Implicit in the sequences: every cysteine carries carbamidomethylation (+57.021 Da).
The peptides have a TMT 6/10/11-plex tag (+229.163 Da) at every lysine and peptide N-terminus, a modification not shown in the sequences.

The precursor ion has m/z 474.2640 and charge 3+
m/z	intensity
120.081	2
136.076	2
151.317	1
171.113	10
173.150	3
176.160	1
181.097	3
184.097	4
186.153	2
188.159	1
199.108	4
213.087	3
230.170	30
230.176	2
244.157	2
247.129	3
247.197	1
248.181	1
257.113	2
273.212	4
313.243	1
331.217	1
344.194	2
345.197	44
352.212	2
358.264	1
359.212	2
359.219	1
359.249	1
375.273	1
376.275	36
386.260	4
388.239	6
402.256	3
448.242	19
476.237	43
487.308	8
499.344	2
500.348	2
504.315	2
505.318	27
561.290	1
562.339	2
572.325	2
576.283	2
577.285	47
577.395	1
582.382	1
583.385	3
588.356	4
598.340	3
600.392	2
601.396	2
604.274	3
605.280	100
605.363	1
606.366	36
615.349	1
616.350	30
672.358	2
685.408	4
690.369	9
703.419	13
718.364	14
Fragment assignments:
605.280: b(3)
577.285: a(3)
345.197: b(1)
476.237: b(2)
376.275: y(1)
606.366: y(3)
230.170: cleaved tag
505.318: y(2)
448.242: a(2)
718.364: b(4)
703.419: y(4)
171.113: internal-PT-CO
690.369: a(4)
487.308: y(2)-H2O
685.408: y(4)-H2O
588.356: y(3)-H2O
199.108: internal-PT
181.097: internal-PT-H2O
352.212: y(4)²⁺
244.157: y(2)-H2O²⁺
359.249: y(1)-NH3
358.264: y(1)-H2O
ID: DMELPTEK, firm, 99%
Modifications: only the fixed ones
Monoisotopic mass: 1419.7685 Da
Precursor error: +1.2 ppm
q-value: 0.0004
Protein: Microtubule-associated protein 4 (MAP4, P27816)
Protein's organism: Homo sapiens

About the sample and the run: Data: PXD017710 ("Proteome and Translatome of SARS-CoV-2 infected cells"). The biological source of the sample is Homo sapiens. Sample details: run type: fraction series; material: cells; fraction: 3. Proteins were proteolysed with trypsin. Instrument = Q Exactive HF; fragmentation = HCD.